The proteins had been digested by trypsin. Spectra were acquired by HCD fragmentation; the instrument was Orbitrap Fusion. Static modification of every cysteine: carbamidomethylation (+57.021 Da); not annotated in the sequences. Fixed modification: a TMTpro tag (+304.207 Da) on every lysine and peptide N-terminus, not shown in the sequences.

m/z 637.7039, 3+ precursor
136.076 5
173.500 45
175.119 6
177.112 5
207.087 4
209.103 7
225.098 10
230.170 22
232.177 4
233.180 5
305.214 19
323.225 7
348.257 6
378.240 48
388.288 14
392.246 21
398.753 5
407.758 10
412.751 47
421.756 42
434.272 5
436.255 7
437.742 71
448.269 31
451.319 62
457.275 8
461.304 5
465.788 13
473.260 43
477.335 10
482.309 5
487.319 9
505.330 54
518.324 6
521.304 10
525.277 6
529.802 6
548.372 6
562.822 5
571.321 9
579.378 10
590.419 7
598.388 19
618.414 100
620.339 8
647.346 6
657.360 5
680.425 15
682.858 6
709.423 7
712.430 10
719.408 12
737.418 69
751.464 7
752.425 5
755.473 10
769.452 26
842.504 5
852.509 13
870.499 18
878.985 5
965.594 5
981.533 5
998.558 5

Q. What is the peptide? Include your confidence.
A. SIIHSAQTGNFK, probability 0.99

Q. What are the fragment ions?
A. internal HS-H2O at 207.087, internal HS at 225.098, tag ion at 305.214, b4++ at 378.240, b1+ at 392.246, b5-H2O++ at 412.751, b5++ at 421.756, b6-H2O++ at 448.269, y1+ at 451.319, b6++ at 457.275, a2+ at 477.335, b2-H2O+ at 487.319, b2+ at 505.330, b7++ at 521.304, b8-H2O++ at 562.822, a3+ at 590.419, y2+ at 598.388, b3+ at 618.414, y9++ at 647.346, b10++ at 657.360, y3+ at 712.430, y4-NH3+ at 752.425, b4+ at 755.473, y4+ at 769.452, b5+ at 842.504, y5+ at 870.499, y6-NH3+ at 981.533, y6+ at 998.558

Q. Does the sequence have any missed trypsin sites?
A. No site was missed.

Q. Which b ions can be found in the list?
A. b1, b2, b3, b4, b5, b6, b7 and b10.

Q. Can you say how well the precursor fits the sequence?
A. With a calculated m/z of 637.7030, the error comes to +1.5 ppm.